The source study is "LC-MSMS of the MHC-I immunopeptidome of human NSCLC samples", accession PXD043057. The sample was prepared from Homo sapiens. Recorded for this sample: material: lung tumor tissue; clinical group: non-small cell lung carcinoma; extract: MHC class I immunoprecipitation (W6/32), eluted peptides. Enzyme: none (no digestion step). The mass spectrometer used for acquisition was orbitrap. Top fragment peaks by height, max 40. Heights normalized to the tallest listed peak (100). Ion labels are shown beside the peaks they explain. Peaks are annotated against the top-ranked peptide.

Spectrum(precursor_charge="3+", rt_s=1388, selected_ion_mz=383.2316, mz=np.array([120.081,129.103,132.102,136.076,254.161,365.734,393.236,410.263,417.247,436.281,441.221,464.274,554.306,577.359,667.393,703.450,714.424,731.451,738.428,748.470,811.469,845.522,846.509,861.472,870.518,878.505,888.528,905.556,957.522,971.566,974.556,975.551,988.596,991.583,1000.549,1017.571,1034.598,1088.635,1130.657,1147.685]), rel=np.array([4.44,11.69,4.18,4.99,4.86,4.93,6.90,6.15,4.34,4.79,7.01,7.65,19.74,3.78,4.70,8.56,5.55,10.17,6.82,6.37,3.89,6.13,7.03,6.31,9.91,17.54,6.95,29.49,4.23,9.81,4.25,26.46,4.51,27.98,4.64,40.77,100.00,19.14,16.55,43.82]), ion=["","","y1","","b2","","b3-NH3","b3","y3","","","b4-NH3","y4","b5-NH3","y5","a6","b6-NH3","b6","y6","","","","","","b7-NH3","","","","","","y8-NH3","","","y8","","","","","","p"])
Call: RPRALHREL (high)
Monoisotopic mass: 1146.6734 Da
Explained intensity: 34%
Bonds covered: 7 of 8
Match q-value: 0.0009
Organism: Homo sapiens